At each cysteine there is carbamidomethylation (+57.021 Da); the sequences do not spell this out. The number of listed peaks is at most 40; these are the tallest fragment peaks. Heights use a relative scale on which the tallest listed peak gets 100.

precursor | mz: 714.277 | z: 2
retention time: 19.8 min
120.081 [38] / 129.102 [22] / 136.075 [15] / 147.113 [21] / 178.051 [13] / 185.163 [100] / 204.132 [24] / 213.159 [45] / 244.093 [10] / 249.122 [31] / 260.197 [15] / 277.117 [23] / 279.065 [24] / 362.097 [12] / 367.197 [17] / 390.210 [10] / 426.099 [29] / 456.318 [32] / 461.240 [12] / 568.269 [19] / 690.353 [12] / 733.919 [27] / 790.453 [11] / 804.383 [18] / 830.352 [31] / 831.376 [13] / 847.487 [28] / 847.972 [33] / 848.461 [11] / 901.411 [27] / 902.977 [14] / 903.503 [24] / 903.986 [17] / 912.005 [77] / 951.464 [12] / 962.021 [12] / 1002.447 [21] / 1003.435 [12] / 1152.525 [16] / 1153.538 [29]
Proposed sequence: M(+31.99)DM(+15.99)TADFSNYGK
Match probability: 85%
Modifications: dioxidation on M1 and oxidation on M3
Molecular formula: C58H86N14O24S2
Matched intensity: 30%
Backbone bonds with an ion: 8 of 11
From protein: Cell wall-associated protease (wprA, P54423)
Taxon: Bacillus subtilis
Precursor neutral mass: 1426.539 Da
Order not fixed by the main ion series: M1-D2, D6-F7, S8-N9
Peak assignments: 120.08 is Imm-F, 129.10 is y1-H2O, 136.08 is Imm-Y, 147.11 is y1, 204.13 is y2, 279.07 is b2, 367.20 is y3, 426.10 is b3, 568.27 is y5, 830.35 is y7, 901.41 is y8, 1002.45 is y9

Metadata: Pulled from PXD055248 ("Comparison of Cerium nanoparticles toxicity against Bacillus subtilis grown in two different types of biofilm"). Source organism: Bacillus subtilis. Conditions of this sample: strain: NCIB3610. Digested with trypsin. Tandem mass spectra were obtained on Q Exactive.